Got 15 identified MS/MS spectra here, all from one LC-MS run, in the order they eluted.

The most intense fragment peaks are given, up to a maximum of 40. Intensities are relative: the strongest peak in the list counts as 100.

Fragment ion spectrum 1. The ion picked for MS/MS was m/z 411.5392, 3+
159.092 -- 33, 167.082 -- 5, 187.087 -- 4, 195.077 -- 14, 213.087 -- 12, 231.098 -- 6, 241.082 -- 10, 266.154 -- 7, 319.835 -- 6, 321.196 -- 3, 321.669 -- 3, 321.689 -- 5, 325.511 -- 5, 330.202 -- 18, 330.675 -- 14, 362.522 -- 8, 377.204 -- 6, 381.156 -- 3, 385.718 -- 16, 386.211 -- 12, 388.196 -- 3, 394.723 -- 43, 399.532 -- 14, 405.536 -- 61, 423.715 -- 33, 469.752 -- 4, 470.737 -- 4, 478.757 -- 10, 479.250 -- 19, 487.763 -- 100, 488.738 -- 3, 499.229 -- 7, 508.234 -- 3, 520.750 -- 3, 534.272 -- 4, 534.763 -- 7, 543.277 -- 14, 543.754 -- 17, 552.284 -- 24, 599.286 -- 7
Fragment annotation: {"330.202": "y5²⁺", "394.723": "y6²⁺", "487.763": "y7²⁺", "325.511": "y7³⁺", "552.284": "y8²⁺", "508.234": "b7²⁺", "543.754": "b8²⁺", "321.196": "y5-H2O²⁺", "321.689": "y5-NH3²⁺", "385.718": "y6-H2O²⁺", "386.211": "y6-NH3²⁺", "478.757": "y7-H2O²⁺", "479.250": "y7-NH3²⁺", "543.277": "y8-H2O²⁺", "241.082": "b2-H2O", "499.229": "b7-H2O²⁺", "231.098": "a2", "405.536": "precursor-H2O³⁺", "159.092": "Imm-W"}
Likeliest peptide: EEWERERAK
Chance of being right: 0.99
Other candidates: n/a
Precursor neutral mass: 1231.596 Da

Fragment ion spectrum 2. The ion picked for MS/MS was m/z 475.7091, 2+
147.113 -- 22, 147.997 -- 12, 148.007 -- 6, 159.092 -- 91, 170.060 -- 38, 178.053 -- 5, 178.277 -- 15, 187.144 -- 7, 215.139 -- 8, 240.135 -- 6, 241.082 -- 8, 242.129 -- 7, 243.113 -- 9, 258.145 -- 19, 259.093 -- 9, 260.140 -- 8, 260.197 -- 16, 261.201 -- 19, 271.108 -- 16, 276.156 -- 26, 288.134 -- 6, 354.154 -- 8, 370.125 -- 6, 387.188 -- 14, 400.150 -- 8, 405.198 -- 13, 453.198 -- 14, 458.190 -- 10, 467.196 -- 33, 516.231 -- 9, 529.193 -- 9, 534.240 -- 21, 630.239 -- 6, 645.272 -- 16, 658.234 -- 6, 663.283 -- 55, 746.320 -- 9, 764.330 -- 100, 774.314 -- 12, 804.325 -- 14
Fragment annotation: {"147.113": "y1", "276.156": "y2", "405.198": "y3", "534.240": "y4", "663.283": "y5", "764.330": "y6", "288.134": "b2", "258.145": "y2-H2O", "387.188": "y3-H2O", "516.231": "y4-H2O", "645.272": "y5-H2O", "746.320": "y6-H2O", "260.140": "a2", "467.196": "precursor-NH3²⁺", "241.082": "int. EE-H2O", "259.093": "int. EE", "159.092": "Imm-W"}
Likeliest peptide: WTEEEEK
Chance of being right: 0.99
Other candidates: n/a
Precursor neutral mass: 949.404 Da

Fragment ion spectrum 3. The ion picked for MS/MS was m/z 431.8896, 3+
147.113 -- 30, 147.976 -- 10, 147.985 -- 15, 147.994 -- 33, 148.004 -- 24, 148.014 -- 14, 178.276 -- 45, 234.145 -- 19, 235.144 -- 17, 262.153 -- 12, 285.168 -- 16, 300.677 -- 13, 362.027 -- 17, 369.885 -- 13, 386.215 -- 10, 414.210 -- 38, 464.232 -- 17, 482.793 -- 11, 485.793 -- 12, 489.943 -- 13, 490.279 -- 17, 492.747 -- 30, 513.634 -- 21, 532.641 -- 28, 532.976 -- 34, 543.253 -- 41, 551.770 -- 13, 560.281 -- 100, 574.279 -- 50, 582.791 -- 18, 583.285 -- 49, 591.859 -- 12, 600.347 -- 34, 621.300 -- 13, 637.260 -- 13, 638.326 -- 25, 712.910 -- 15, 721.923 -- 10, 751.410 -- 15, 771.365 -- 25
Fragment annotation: {"147.113": "y1", "262.153": "y4²⁺", "638.326": "y5", "751.410": "y6", "285.168": "b2", "414.210": "b3", "543.253": "b4", "771.365": "b6", "464.232": "b7²⁺", "492.747": "b8²⁺", "574.279": "b9²⁺", "621.300": "y5-NH3", "560.281": "y9-H2O²⁺", "386.215": "a3"}
Likeliest peptide: RQEELDRGYK
Chance of being right: 0.99
Other candidates: n/a
Precursor neutral mass: 1292.647 Da

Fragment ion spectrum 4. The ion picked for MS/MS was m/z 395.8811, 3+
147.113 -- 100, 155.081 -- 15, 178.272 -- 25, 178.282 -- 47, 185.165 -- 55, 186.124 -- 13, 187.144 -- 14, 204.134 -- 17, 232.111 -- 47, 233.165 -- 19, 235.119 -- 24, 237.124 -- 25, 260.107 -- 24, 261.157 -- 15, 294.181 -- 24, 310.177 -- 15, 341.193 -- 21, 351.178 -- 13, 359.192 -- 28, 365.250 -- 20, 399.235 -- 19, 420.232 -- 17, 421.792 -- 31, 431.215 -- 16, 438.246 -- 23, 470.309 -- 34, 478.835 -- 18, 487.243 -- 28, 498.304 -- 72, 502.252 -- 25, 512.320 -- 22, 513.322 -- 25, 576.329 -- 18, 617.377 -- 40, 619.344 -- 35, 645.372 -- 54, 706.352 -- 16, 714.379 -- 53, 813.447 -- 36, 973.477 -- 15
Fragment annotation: {"147.113": "y1", "714.379": "y6", "813.447": "y7", "973.477": "y8", "487.243": "y8²⁺", "185.165": "a2"}
Likeliest peptide: IVC(+57.02)VSHETIK
Chance of being right: 0.85
Other candidates: n/a
Species: Homo sapiens; Precursor neutral mass: 1184.621 Da

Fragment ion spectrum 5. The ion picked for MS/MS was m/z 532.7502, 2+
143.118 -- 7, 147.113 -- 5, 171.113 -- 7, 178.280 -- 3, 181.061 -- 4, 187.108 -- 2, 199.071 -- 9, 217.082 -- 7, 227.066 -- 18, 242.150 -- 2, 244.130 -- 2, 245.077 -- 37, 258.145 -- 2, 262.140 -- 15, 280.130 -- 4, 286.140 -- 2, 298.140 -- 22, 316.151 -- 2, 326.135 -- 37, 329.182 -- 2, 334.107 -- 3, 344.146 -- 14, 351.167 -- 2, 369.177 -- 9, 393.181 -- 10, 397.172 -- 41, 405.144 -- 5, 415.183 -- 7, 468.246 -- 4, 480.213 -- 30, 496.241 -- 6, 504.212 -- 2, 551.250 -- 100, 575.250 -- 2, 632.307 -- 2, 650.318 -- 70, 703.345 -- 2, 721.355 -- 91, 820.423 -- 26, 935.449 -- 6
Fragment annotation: {"147.113": "y1", "262.140": "y2", "393.181": "y3", "480.213": "y4", "551.250": "y5", "650.318": "y6", "721.355": "y7", "820.423": "y8", "935.449": "y9", "245.077": "b2", "344.146": "b3", "415.183": "b4", "244.130": "y2-H2O", "632.307": "y6-H2O", "703.345": "y7-H2O", "227.066": "b2-H2O", "326.135": "b3-H2O", "397.172": "b4-H2O", "496.241": "b5-H2O", "217.082": "a2", "316.151": "a3", "143.118": "int. VA-CO", "171.113": "int. VA", "242.150": "int. AVA", "258.145": "int. VAS", "286.140": "int. DVA", "329.182": "int. AVAS", "334.107": "int. SMD", "405.144": "int. ASMD"}
Likeliest peptide: EDVAVASMDK
Chance of being right: 0.99
Other candidates: n/a
Species: Homo sapiens; Precursor neutral mass: 1063.486 Da

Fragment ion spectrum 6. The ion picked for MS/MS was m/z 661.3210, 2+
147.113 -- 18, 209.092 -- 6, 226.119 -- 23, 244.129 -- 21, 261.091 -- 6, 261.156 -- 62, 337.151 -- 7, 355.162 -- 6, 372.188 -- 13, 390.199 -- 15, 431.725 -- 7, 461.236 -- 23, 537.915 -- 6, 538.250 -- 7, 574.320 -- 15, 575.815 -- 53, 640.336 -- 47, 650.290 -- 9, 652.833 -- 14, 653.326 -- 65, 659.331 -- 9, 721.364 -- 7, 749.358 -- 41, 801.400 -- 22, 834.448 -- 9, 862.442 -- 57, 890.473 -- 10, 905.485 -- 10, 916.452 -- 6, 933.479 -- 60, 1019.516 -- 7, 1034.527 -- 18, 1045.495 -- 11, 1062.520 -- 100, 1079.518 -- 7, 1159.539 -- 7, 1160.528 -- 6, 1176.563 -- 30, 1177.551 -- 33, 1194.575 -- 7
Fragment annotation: {"147.113": "y1", "650.290": "y5", "244.129": "b2", "801.400": "b7", "226.119": "b2-H2O"}
Likeliest peptide: DKLDLSEC(+57.02)VDK
Chance of being right: 0.90
Other candidates: n/a
Species: Homo sapiens; Precursor neutral mass: 1320.627 Da

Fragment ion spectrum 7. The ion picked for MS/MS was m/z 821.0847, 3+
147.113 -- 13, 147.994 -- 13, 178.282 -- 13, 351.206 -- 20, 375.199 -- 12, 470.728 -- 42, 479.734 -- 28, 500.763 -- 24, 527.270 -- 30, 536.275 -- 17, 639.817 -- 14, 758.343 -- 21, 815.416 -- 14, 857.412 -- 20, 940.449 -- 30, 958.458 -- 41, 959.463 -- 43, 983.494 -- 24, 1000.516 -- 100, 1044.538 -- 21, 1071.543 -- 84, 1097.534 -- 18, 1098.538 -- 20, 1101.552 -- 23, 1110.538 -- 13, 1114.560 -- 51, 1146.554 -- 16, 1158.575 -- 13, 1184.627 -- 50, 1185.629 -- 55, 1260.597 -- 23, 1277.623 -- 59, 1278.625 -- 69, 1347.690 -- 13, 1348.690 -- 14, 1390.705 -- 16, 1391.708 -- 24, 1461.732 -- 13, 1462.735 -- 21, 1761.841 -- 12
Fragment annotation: {"147.113": "y1", "375.199": "y3", "351.206": "y6²⁺", "1000.516": "y9", "500.763": "y9²⁺", "1114.560": "y10", "1277.623": "y11", "1390.705": "y12", "758.343": "b6", "857.412": "b7", "958.458": "b8", "479.734": "b8²⁺", "1071.543": "b9", "536.275": "b9²⁺", "1184.627": "b10", "1347.690": "b11", "1461.732": "b12", "983.494": "y9-NH3", "1097.534": "y10-NH3", "1260.597": "y11-NH3", "940.449": "b8-H2O", "470.728": "b8-H2O²⁺", "527.270": "b9-H2O²⁺", "815.416": "precursor-NH3³⁺", "959.463": "b8+i", "1098.538": "y10-NH3+i", "1185.629": "b10+i", "1278.625": "y11+i", "1348.690": "b11+i", "1391.708": "y12+i", "1462.735": "b12+i"}
Likeliest peptide: ERTQENVTLIYNPSDRGINNK
Chance of being right: 0.99
Other candidates: n/a
Species: Homo sapiens; Precursor neutral mass: 2460.232 Da

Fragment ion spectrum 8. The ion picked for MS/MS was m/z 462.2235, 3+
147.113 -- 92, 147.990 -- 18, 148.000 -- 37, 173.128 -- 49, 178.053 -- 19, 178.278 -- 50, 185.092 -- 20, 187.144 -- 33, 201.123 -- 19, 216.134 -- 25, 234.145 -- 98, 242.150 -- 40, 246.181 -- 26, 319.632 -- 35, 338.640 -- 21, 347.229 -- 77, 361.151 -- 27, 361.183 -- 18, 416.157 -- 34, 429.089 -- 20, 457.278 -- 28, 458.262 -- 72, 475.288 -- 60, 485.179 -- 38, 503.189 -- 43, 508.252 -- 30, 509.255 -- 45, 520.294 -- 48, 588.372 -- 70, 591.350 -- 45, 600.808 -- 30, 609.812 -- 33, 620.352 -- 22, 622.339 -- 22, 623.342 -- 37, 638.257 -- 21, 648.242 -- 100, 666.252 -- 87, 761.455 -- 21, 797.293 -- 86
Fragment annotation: {"147.113": "y1", "234.145": "y2", "347.229": "y3", "475.288": "y4", "588.372": "y5", "416.157": "b3", "503.189": "b4", "666.252": "b5", "797.293": "b6", "216.134": "y2-H2O", "457.278": "y4-H2O", "458.262": "y4-NH3", "485.179": "b4-H2O", "648.242": "b5-H2O", "638.257": "a5", "173.128": "int. IS-CO", "201.123": "int. IS", "242.150": "int. LQ"}
Likeliest peptide: DYHSYMLQISK
Chance of being right: 0.99
Other candidates: n/a
Species: Homo sapiens; Precursor neutral mass: 1383.649 Da

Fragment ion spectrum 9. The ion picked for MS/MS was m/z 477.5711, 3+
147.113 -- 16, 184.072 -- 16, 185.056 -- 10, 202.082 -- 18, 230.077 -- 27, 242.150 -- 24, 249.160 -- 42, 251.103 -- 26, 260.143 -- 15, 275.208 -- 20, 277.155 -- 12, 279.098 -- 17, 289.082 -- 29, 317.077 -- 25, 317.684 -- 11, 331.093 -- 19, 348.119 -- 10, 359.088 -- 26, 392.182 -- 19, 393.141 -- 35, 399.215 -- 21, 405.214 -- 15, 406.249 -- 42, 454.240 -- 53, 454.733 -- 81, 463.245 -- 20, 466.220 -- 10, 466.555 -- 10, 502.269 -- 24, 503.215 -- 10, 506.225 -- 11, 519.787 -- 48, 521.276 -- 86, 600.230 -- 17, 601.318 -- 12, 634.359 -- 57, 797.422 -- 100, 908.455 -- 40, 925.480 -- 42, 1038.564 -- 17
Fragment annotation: {"147.113": "y1", "275.208": "y2", "406.249": "y3", "521.276": "y4", "634.359": "y5", "317.684": "y5²⁺", "797.422": "y6", "399.215": "y6²⁺", "925.480": "y7", "463.245": "y7²⁺", "1038.564": "y8", "519.787": "y8²⁺", "601.318": "y9²⁺", "230.077": "b2", "393.141": "b3", "506.225": "b4", "908.455": "y7-NH3", "454.240": "y7-H2O²⁺", "454.733": "y7-NH3²⁺", "202.082": "a2", "242.150": "int. LQ", "249.160": "int. YL-CO", "251.103": "int. DY-CO", "260.143": "int. MK", "277.155": "int. YL", "279.098": "int. DY", "392.182": "int. DYL", "405.214": "int. YLQ"}
Likeliest peptide: NDYLQYLDMKK
Chance of being right: 0.99
Other candidates: n/a
Species: Homo sapiens; Precursor neutral mass: 1429.691 Da

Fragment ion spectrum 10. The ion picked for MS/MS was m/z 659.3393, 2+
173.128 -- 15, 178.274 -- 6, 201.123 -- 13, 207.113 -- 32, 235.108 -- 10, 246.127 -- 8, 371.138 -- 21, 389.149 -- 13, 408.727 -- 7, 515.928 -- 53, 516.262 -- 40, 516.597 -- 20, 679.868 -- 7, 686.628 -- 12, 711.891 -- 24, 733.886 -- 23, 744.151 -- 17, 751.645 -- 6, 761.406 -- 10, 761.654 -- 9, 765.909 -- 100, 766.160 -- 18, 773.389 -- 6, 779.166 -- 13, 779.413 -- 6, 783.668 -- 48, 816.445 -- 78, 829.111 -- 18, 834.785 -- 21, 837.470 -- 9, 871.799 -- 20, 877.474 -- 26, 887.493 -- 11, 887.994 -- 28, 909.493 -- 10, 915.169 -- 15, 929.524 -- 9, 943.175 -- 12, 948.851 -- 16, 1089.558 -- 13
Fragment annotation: {"816.445": "y8", "408.727": "y8²⁺", "929.524": "y9", "1089.558": "y10", "389.149": "b3", "371.138": "b3-H2O", "201.123": "a2"}
Likeliest peptide: EVC(+57.02)IPEIVSGSK
Chance of being right: 0.90
Other candidates: n/a
Species: Homo sapiens; Precursor neutral mass: 1316.664 Da

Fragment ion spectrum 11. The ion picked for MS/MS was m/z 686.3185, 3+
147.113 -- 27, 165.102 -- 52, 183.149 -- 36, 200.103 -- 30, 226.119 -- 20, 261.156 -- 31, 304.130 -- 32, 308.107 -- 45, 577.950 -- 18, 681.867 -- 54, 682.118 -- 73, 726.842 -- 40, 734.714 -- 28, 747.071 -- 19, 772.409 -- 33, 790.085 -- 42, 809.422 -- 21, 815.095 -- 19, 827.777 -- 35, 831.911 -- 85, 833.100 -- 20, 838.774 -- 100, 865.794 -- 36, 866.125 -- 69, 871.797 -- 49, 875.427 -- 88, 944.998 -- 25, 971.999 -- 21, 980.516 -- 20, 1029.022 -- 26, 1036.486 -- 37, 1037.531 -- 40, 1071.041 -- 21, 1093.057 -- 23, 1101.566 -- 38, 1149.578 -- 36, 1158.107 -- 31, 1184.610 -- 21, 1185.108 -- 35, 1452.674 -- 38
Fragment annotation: {"147.113": "y1", "1036.486": "y8", "1149.578": "y9", "1452.674": "y12", "726.842": "y12²⁺", "831.911": "y14²⁺", "875.427": "y15²⁺", "308.107": "b2"}
Likeliest peptide: FC(+57.02)SPISSELAQNHEFYK
Chance of being right: 0.90
Other candidates: n/a
Precursor neutral mass: 2055.934 Da

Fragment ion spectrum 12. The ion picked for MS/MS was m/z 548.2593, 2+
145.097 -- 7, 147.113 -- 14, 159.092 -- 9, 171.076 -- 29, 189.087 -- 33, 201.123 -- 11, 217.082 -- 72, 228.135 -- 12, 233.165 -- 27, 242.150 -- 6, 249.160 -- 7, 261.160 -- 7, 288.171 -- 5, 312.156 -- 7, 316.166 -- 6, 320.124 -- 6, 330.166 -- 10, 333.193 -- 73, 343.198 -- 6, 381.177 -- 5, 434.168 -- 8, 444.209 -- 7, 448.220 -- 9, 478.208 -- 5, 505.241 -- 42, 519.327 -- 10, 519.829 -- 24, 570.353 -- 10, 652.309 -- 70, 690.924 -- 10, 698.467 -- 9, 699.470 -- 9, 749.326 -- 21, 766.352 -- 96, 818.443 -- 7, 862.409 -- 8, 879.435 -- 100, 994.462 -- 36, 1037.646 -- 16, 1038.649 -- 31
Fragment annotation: {"147.113": "y1", "333.193": "y2", "448.220": "y3", "505.241": "y4", "652.309": "y5", "766.352": "y6", "879.435": "y7", "994.462": "y8", "217.082": "b2", "330.166": "b3", "444.209": "b4", "316.166": "y2-NH3", "749.326": "y6-NH3", "862.409": "y7-NH3", "312.156": "b3-H2O", "189.087": "a2", "228.135": "int. LN", "320.124": "int. FGD", "434.168": "int. NFGD", "159.092": "Imm-W"}
Likeliest peptide: TDLNFGDWK
Chance of being right: 0.99
Other candidates: n/a
Species: Homo sapiens; Precursor neutral mass: 1094.504 Da

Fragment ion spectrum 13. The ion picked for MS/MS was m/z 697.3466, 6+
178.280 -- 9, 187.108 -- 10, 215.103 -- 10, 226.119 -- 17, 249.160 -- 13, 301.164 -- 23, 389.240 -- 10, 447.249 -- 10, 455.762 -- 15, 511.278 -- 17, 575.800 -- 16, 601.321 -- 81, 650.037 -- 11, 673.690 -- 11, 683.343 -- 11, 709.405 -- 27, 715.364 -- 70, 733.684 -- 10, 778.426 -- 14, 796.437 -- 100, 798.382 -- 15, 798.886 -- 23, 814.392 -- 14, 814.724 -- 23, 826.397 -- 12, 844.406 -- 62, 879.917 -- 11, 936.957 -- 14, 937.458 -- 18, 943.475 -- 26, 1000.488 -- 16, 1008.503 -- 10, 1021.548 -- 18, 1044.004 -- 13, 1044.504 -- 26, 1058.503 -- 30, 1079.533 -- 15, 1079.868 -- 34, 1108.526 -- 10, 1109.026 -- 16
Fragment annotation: {"389.240": "y3", "601.321": "y5", "301.164": "y5²⁺", "715.364": "y6", "844.406": "y7", "943.475": "y8", "1058.503": "y9", "814.392": "y21³⁺", "709.405": "b5", "796.437": "b6", "447.249": "b7²⁺", "1021.548": "b8", "511.278": "b8²⁺", "575.800": "b9²⁺", "683.343": "b12²⁺", "1079.533": "b28³⁺", "826.397": "y7-H2O", "778.426": "b6-H2O", "249.160": "a2", "187.108": "int. VD-CO", "215.103": "int. VD", "226.119": "int. PQ", "814.724": "y21³⁺+i", "1079.868": "b28³⁺+i"}
Likeliest peptide: YIRLYSPQESGALYPHDTHLLHNTSQVDVENPDLEK
Chance of being right: 0.90
Other candidates: n/a
Species: Homo sapiens; Precursor neutral mass: 4178.036 Da

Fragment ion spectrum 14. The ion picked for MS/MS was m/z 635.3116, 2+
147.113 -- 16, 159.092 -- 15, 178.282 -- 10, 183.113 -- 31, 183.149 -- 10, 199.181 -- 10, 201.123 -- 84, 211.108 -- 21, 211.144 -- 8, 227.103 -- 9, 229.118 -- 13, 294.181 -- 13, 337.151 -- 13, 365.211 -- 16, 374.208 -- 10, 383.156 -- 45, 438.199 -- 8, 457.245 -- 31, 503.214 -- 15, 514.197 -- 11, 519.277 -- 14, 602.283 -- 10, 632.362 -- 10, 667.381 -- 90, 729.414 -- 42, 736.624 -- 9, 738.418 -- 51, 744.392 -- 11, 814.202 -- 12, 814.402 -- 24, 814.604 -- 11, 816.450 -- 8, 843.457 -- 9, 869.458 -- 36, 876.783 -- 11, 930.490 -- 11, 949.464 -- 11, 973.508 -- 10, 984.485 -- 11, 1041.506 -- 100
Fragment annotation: {"147.113": "y1", "294.181": "y2", "457.245": "y3", "667.381": "y5", "738.418": "y6", "869.458": "y7", "984.485": "y8", "1041.506": "y9", "229.118": "b2", "211.108": "b2-H2O", "383.156": "b4-H2O", "514.197": "b5-H2O", "201.123": "a2", "183.149": "int. PI-CO", "211.144": "int. PI", "374.208": "int. PIY"}
Likeliest peptide: EVGDMAPIYFK
Chance of being right: 0.99
Other candidates: n/a
Precursor neutral mass: 1268.609 Da
Further peaks fit a co-eluting peptide: KIPEFEVENSPLSDVAK/3 at m/z 634.67, with y5 519.277, y6 632.362, y7 729.414, b6 744.392, y8 816.450, b7 843.457, y9 930.490

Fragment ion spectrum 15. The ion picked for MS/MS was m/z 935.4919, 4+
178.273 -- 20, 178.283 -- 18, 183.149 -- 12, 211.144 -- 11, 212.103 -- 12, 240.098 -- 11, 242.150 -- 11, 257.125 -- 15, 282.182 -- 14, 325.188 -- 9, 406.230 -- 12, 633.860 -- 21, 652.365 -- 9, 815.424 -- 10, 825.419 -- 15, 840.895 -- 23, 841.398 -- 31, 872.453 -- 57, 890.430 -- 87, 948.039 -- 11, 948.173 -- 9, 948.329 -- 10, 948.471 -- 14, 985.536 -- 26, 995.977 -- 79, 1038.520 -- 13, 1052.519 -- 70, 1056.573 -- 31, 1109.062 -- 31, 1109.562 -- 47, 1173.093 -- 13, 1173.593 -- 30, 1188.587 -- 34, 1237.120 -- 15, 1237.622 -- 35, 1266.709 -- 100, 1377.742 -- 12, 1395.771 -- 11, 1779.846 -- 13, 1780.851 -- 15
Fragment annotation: {"406.230": "y4", "652.365": "y6", "815.424": "y7", "872.453": "y8", "985.536": "y9", "1056.573": "y10", "1266.709": "y12", "633.860": "y12²⁺", "1188.587": "b11", "840.895": "b15²⁺", "1779.846": "b16", "890.430": "b16²⁺", "995.977": "b18²⁺", "1052.519": "b19²⁺", "1109.062": "b20²⁺", "1173.093": "b21²⁺", "1237.120": "b22²⁺", "1377.742": "y13-NH3", "183.149": "int. PL-CO", "211.144": "int. PL", "212.103": "int. PN", "242.150": "int. LQ", "257.125": "int. QQ", "282.182": "int. PLA", "325.188": "int. PNI", "841.398": "b15²⁺+i", "1109.562": "b20²⁺+i", "1173.593": "b21²⁺+i", "1237.622": "b22²⁺+i", "1780.851": "b16+i"}
Likeliest peptide: GQSTDRLLSTEPHEEVPNILQQPLALGYFVSTAK
Chance of being right: 0.90
Other candidates: n/a
Species: Homo sapiens; Precursor neutral mass: 3737.938 Da

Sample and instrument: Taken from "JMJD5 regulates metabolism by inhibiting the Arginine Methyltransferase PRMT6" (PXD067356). Organisms in this study: Homo sapiens and Mus musculus. Recorded for this sample: genotype: JMJD5 wild type. Enzyme used for proteolysis: trypsin. Instrument used: Orbitrap Fusion Lumos. Fragmentation used: HCD.